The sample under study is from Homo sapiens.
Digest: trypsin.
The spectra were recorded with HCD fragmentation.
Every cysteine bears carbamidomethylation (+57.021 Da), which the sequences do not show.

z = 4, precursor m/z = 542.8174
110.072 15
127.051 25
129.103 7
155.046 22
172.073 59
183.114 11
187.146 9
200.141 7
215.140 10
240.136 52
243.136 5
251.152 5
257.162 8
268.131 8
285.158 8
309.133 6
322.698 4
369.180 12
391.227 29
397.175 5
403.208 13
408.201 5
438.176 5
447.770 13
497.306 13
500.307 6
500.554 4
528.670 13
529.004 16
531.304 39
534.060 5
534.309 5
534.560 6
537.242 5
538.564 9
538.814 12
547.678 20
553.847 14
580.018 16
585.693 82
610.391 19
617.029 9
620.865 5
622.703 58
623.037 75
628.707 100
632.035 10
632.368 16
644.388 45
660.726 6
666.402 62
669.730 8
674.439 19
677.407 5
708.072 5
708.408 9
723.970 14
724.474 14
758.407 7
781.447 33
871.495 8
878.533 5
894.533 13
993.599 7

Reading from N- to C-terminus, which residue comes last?
R, arginine.

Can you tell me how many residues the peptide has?
The peptide has 19 residues.

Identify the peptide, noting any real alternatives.
GNIENGHVKLIVIHLKNNR (prob. 99%)

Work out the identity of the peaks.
{"403.21": "y3", "531.30": "y4", "644.39": "y5", "322.70": "y5^2", "781.45": "y6", "391.23": "y6^2", "894.53": "y7", "447.77": "y7^2", "993.60": "y8", "497.31": "y8^2", "553.85": "y9^2", "610.39": "y10^2", "674.44": "y11^2", "723.97": "y12^2", "528.67": "y13^3", "547.68": "y14^3", "585.69": "y15^3", "628.71": "y16^3", "666.40": "y17^3", "172.07": "b2", "285.16": "b3", "155.05": "b2-NH3", "268.13": "b3-NH3", "397.18": "b4-NH3", "257.16": "a3", "538.56": "precursor-NH3^4", "215.14": "int IE-CO", "243.14": "int IE", "251.15": "int IH", "309.13": "int NGH", "408.20": "int NGHV", "438.18": "int ENGH", "110.07": "imm(H)", "529.00": "y13^3 M+1", "538.81": "precursor-NH3^4 M+1", "724.47": "y12^2 M+1"}

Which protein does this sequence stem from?
F-box only protein 15 (FBXO15, Q8NCQ5), residues 380 to 398.

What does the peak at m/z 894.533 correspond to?
The ion at m/z 894.533 is y7, corresponding to the last 7 residues (IHLKNNR), charge 1+.

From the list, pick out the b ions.
b2 and b3.

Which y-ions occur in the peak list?
y3, y4, y5, y6, y7, y8, y9, y10, y11, y12, y13, y14, y15, y16 and y17.